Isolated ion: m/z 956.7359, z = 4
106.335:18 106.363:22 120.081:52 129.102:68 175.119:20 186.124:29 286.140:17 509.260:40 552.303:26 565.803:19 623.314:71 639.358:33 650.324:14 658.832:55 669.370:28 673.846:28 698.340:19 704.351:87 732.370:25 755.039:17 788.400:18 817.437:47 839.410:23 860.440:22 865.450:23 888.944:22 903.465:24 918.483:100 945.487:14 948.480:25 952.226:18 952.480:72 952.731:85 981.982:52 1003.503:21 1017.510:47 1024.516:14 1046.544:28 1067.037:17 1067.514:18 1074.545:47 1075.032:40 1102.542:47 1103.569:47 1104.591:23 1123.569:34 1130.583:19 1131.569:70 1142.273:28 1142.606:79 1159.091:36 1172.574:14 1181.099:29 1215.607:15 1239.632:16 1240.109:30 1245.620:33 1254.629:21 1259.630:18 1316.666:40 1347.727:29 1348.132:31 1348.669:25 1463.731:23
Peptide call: LGQRVDSFNIDAFVNGKWVCIDNEGKTIGNQVMR (confidence 99%)
PTMs: none
Theoretical neutral mass: 3822.8934 Da
Precursor error: +5.5 ppm
Matched intensity: 63%
Backbone bonds with an ion: 19 of 33
Taxon: Akkermansia muciniphila
Labelled peaks:
m/z 175.119: y1
m/z 704.351: y6
m/z 817.437: y7
m/z 918.483: y8
m/z 552.303: y10 2+
m/z 673.846: y12 2+
m/z 839.410: y15 2+
m/z 888.944: y16 2+
m/z 981.982: y17 2+
m/z 1074.545: y19 2+
m/z 1131.569: y20 2+
m/z 1181.099: y21 2+
m/z 1254.629: y22 2+
m/z 860.440: y23 3+
m/z 669.370: b6
m/z 903.465: b8
m/z 1017.510: b9
m/z 509.260: b9 2+
m/z 1130.583: b10
m/z 565.803: b10 2+
m/z 1245.620: b11
m/z 623.314: b11 2+
m/z 1316.666: b12
m/z 658.832: b12 2+
m/z 1463.731: b13
m/z 732.370: b13 2+
m/z 1024.516: b18 2+
m/z 788.400: b21 3+
m/z 1239.632: b22 2+
m/z 1215.607: y11-NH3
m/z 1172.574: y21-NH3 2+
m/z 650.324: b12-NH3 2+
m/z 952.226: precursor-H2O 4+
m/z 952.480: precursor-NH3 4+
m/z 186.124: internal GK
m/z 120.081: imm(F)
m/z 952.731: precursor-NH3 4+ 13C

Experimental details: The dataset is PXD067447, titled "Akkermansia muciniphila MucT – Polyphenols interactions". Origin (species): Akkermansia muciniphila ATCC BAA-835. Recorded for this sample: strain: MucT (ATCC BAA-835); material: cells; medium: basal medium; treatment: vehicle control; time: 21 h. enzyme=trypsin. Spectra from Orbitrap Exploris 480, fragmentation method HCD.